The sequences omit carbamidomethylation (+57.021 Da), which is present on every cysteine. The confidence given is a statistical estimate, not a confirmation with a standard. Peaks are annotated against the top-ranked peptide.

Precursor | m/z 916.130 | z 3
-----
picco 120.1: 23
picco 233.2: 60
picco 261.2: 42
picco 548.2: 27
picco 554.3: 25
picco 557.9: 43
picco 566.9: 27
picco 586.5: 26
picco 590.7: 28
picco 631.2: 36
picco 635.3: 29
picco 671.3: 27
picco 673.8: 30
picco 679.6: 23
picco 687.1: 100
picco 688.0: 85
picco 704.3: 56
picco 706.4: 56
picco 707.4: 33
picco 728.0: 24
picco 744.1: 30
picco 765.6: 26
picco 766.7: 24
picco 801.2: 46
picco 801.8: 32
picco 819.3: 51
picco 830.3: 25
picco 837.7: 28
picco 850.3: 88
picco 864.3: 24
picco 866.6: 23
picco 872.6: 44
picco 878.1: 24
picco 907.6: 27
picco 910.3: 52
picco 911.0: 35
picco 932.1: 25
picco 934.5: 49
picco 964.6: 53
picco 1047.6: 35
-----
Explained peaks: 548.2 y4, 635.3 y5 +S, 706.4 y6 +A, 819.3 y7 +I, 934.5 y8 +D, 1047.6 y9 +L, 687.1 y12^2+ +PEV, 744.1 y13^2+ +N, 586.5 y16^3+ +AAQ, 261.2 b2 +IF, 566.9 b11^2+, 631.2 b12^2+ +Q, 801.2 b15^2+ +NPE, 850.3 b16^2+ +V, 964.6 b18^2+ +LD, 233.2 a2, 910.3 precursor-H2O^3+, 120.1 immonium F, 707.4 y6 isotope
Call: IFAGTEHPHAAQNPEVLDIASMNRK
Reliability: 0.90
Alternative assignments: nothing close
Modifications: none
Bonds covered: 12 of 24
Stretches of unproven order: I1-F2, A3-H9, P14-E15, M22-K25

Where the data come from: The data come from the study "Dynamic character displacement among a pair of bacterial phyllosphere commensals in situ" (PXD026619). Species in the dataset: Rhizobium sp. Leaf68 and Sphingomonas sp. Leaf257. The digesting enzyme was trypsin. Instrument: Orbitrap Fusion (fragmentation by HCD). Fragment tolerance: 0.5 m/z.